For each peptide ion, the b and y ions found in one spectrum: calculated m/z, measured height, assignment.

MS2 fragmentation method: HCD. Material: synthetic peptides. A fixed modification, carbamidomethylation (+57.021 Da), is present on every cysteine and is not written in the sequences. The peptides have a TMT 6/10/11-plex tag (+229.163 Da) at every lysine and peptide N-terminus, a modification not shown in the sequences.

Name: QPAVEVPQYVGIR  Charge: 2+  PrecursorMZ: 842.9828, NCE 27
358.229(999) <b1>
1327.737(312) <y12>
832.468(125) <y7>
853.498(125) <b6>
175.119(62) <y1>
754.430(62) <b5>

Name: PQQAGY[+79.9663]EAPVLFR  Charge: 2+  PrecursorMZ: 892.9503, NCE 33
175.119(999) <y1>
1154.508(849) <b8>
702.430(719) <y6>
455.282(699) <b2>
583.340(679) <b3>
631.393(639) <y5>
435.271(629) <y3>
1083.471(539) <b7>
1350.629(529) <b10>
654.377(450) <b4>
1131.523(430) <y9>
1202.561(400) <y10>
1610.782(400) <b12>
322.187(370) <y2>
1463.713(200) <b11>
711.399(190) <b5>
831.472(180) <y7>
954.428(130) <b6>

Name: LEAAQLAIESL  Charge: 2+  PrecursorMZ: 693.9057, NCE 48
742.430(999) <b5>
614.371(689) <b4>
543.334(629) <b3>
472.297(300) <b2>
855.514(170) <b6>
132.102(130) <y1>
343.254(130) <b1>
219.134(100) <y2>
926.551(70) <b7>

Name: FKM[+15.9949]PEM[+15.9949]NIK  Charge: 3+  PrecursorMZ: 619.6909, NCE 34
376.276(999) <y1>
554.317(697) <b5 2+>
441.270(565) <b3 2+>
603.403(526) <y3>
367.752(486) <b2 2+>
750.438(486) <y4>
489.360(355) <y2>
377.239(263) <b1>
976.534(158) <y6>
488.770(145) <y6 2+>
627.835(105) <b6 2+>
684.856(105) <b7 2+>
734.497(105) <b2>
740.917(92) <y8 2+>
881.532(66) <b3>
489.796(39) <b4 2+>

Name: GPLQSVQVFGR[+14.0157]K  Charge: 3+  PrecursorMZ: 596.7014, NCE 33
751.456(999) <y11 2+>
582.359(849) <y8 2+>
287.192(789) <b1>
376.276(789) <y1>
625.387(629) <b4>
712.419(539) <b5>
811.488(519) <b6>
939.546(450) <b7>
497.328(360) <b3>
646.388(270) <y9 2+>
1038.615(230) <b8>
750.482(200) <y4>
489.308(170) <y6 2+>
977.609(170) <y6>
538.843(150) <y7 2+>
706.914(150) <b11 2+>
702.930(120) <y10 2+>
375.745(110) <y4 2+>
603.414(100) <y3>
1163.710(100) <y8>
384.244(90) <b2>
302.211(80) <y3 2+>
425.279(80) <y5 2+>

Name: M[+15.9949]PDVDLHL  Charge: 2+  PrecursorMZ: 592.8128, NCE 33
269.161(999) <y2>
803.381(659) <b5>
916.465(579) <b6>
382.245(360) <y3>
527.265(210) <b7 2+>
377.206(200) <b1>
589.285(140) <b3>
596.340(70) <y5>
808.420(60) <y7>
688.354(50) <b4>
497.272(30) <y4>

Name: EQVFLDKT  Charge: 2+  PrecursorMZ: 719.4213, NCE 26
961.519(999) <b6>
477.323(819) <y2>
659.892(430) <b7 2+>
586.340(300) <b3>
852.503(300) <y5>
733.408(200) <b4>
487.271(180) <b2>
705.434(180) <y4>
1079.630(180) <y7>
359.213(170) <b1>
592.350(160) <y3>
951.571(160) <y6>